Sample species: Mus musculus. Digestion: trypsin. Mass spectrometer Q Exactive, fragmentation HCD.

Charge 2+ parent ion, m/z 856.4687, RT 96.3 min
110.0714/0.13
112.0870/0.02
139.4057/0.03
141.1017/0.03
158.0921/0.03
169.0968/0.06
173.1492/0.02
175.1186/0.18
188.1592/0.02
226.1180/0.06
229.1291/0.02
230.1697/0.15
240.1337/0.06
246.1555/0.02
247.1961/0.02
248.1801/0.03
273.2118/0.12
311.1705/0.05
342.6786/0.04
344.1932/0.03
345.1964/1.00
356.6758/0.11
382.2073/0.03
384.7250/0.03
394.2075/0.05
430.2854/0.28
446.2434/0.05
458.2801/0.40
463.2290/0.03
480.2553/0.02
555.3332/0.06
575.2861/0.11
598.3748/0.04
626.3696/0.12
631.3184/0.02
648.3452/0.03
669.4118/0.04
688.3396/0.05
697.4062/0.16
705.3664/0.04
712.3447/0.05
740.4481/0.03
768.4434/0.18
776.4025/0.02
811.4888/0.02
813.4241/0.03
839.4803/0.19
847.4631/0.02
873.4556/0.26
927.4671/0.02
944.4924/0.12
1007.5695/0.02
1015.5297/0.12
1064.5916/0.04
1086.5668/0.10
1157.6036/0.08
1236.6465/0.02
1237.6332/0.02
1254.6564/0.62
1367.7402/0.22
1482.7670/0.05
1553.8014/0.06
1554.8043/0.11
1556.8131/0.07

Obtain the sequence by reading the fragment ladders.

The precursor at m/z 856.4687 with charge 2+ has a neutral mass of 1710.923 Da.

y-ion series, C-terminus onward, starting at 19.018 (water plus a proton):
y1 175.1186: +156.1008 = R
y2 246.1555: +71.0369 = A
y4 480.2553: +234.0998 = maybe A + Y, or F + S, or H + P; order not shown
y6 648.3452: +168.0899 = maybe A + P; order not shown
y7 705.3664: +57.0212 = G
y8 776.4025: +71.0361 = A
y9 873.4556: +97.0531 = P
y10 944.4924: +71.0368 = A
y11 1015.5297: +71.0373 = A
y12 1086.5668: +71.0371 = A
y13 1157.6036: +71.0368 = A
y14 1254.6564: +97.0528 = P
y15 1367.7402: +113.0838 = L/I
Last y ion to MH+: 344.19 = D with the terminal +229.16

b ladder (N-terminus first), start = proton (1.007):
b1 345.1964: +344.1891 = D with the terminal +229.16
b2 458.2801: +113.0837 = L/I
b3 555.3332: +97.0531 = P
b4 626.3696: +71.0364 = A
b5 697.4062: +71.0366 = A
b6 768.4434: +71.0372 = A
b7 839.4803: +71.0369 = A
b9 1007.5695: +168.0892 = maybe A + P; order not shown
b10 1064.5916: +57.0221 = G

That gives [TMT6plex]-DLPAAAAPAG[168.0899][234.0998]AR; these steps do not settle the rest. Read L as L or I.

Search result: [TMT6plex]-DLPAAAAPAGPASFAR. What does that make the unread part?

PA weighs 168.090, for the gap of 168.0899.
SF weighs 234.100, for the gap of 234.0998.
Whole peptide: calculated 1710.926 Da, measured 1710.923.

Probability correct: 0.99
Peak annotations: {"y1": 175.12, "y2": 246.16, "y4": 480.26, "y6": 648.35, "y7": 705.37, "y8": 776.40, "y9": 873.46, "y10": 944.49, "y11": 1015.53, "y12": 1086.57, "y13": 1157.60, "y14": 1254.66, "y15": 1367.74, "b1": 345.20, "b2": 458.28, "b3": 555.33, "b4": 626.37, "b5": 697.41, "b6": 768.44, "b7": 839.48, "b9": 1007.57, "b10": 1064.59, "y1-NH3": 158.09, "y2-NH3": 229.13, "y4-NH3": 463.23, "y6-NH3": 631.32, "y7-NH3": 688.34, "y10-NH3": 927.47, "y14-H2O": 1236.65, "y14-NH3": 1237.63, "a2": 430.29, "a4": 598.37, "a5": 669.41, "a6": 740.45, "a7": 811.49, "prec-H2O^2": 847.46, "PA-CO internal": 141.10, "PA internal": 169.10, "PAG internal": 226.12, "PAA internal": 240.13, "PAAA internal": 311.17, "PAAAA internal": 382.21, "PAGPA internal": 394.21, "R-NH3 immonium": 112.09, "cleaved tag": 230.17}